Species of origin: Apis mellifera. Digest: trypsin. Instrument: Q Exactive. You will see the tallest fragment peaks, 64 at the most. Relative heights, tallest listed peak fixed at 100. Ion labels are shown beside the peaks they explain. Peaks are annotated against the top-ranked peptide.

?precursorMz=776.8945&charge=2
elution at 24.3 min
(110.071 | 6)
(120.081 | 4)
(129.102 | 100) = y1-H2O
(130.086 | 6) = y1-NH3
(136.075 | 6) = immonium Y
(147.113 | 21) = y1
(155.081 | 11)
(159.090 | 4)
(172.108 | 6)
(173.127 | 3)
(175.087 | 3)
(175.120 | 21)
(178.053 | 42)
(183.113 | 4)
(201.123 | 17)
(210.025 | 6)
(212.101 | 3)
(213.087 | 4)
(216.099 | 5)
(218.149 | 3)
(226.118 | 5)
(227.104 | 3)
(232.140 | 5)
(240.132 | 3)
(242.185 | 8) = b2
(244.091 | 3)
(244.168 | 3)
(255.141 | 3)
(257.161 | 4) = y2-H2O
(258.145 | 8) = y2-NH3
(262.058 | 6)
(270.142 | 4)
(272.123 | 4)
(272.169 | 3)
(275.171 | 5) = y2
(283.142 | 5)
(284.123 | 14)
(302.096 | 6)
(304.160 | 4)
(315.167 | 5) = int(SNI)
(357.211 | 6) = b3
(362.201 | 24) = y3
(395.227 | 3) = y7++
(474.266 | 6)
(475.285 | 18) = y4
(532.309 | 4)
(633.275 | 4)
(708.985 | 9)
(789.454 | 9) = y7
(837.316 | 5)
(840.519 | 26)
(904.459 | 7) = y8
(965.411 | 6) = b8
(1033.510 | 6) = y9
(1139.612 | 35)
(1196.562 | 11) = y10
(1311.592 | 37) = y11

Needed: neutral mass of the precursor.
1551.774 Da [(m/z − 1.00728) × 2].

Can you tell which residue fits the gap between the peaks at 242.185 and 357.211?
Observed 115.026, residue mass 115.027, matched to aspartate (D).

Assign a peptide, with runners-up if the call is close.
LKDYEDSNIISQK
Chance of being right: 99%
Next best: -

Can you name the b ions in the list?
b2, b3 and b8.

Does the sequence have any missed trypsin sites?
Cleavage did not occur after K2; the total is 1.